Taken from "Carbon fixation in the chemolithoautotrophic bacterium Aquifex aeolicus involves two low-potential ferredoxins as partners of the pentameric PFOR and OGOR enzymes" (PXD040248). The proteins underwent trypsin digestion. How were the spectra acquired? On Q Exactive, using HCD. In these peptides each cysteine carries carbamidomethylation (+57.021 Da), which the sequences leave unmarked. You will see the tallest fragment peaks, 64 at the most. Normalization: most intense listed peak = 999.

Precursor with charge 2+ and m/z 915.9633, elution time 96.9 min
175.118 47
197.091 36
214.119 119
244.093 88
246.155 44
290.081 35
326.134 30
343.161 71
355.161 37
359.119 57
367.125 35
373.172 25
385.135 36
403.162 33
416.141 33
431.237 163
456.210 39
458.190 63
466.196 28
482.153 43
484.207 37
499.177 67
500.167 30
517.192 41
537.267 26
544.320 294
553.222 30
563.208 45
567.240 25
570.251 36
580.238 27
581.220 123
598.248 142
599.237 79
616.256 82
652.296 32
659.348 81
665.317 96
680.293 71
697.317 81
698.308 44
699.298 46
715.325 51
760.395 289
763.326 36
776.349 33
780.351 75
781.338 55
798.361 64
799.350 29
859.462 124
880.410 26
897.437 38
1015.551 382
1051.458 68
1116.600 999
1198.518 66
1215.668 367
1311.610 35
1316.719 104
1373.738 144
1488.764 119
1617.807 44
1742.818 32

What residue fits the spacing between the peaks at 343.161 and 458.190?
gap=115.029; residue=aspartate (D); residue mass=115.027

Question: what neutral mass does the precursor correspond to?
Multiplying (m/z − 1.00728) by 2 gives a neutral mass of 1829.912 Da.

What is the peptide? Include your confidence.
{"VNEDGTVTVGVTDIGQAR": 0.99}

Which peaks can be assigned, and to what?
y1 = 175.12, b2-NH3 = 197.09, b2 = 214.12, int. NE = 244.09, y2 = 246.16, b3-NH3 = 326.13, b3 = 343.16, int. NED = 359.12, int. DGTV = 373.17, int. NEDG = 416.14, y4 = 431.24, b4 = 458.19, y5 = 544.32, b6-H2O = 598.25, b6 = 616.26, y6 = 659.35, b7-H2O = 697.32, b7 = 715.33, y7 = 760.40, b8-H2O = 798.36, b8-NH3 = 799.35, y8 = 859.46, b9-H2O = 897.44, y10 = 1015.55, y11 = 1116.60, y12 = 1215.67, y13 = 1316.72, y14 = 1373.74, y15 = 1488.76, y16 = 1617.81

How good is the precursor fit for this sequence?
The calculated m/z equals 915.9632; accordingly, the error equals +0.1 ppm.